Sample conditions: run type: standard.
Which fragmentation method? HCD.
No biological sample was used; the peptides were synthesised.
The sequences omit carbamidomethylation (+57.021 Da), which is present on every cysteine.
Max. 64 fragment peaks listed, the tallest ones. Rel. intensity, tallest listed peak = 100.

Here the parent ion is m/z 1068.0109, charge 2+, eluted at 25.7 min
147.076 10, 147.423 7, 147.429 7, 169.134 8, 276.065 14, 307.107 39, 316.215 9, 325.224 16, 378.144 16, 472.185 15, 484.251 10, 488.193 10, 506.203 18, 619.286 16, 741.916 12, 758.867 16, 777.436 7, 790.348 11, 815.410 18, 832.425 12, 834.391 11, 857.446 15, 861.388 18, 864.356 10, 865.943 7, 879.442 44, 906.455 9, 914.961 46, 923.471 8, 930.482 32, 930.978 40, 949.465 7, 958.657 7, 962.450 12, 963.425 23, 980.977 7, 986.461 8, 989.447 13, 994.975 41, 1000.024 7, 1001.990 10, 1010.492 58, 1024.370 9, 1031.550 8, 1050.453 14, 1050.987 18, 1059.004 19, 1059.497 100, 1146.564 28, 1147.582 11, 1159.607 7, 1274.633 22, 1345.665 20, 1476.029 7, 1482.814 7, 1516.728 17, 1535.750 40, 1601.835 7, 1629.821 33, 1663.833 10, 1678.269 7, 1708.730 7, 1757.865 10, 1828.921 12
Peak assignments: 147.076 is y1, 307.107 is y2, 378.144 is y3, 506.203 is y4, 619.286 is y5, 790.348 is y7, 861.388 is y8, 989.447 is y9, 1535.750 is y14, 1663.833 is y15, 832.425 is y15++, 930.482 is y17++, 1010.492 is y18++, 276.065 is b2, 472.185 is b4, 834.391 is b7, 962.450 is b8, 1146.564 is b10, 1274.633 is b11, 1345.665 is b12, 1516.728 is b14, 758.867 is b14++, 1629.821 is b15, 815.410 is b15++, 1757.865 is b16, 879.442 is b16++, 1828.921 is b17, 914.961 is b17++, 994.975 is b18++, 488.193 is y4-H2O, 1001.990 is y18-NH3++, 906.455 is b17-NH3++, 986.461 is b18-NH3++, 1059.004 is prec-H2O++, 1059.497 is prec-NH3++, 325.224 is internal-PVK, 930.978 is y17++ M+1
Sequence: DCPVKPHQALQAGNIQACQ
Confidence: confident
Alternative assignments: none in contention
Precursor error: +1.1 ppm
Bonds covered: 14 of 18
Order taken from the database: P3-V4, P6-H7, A9-L10, G13-N14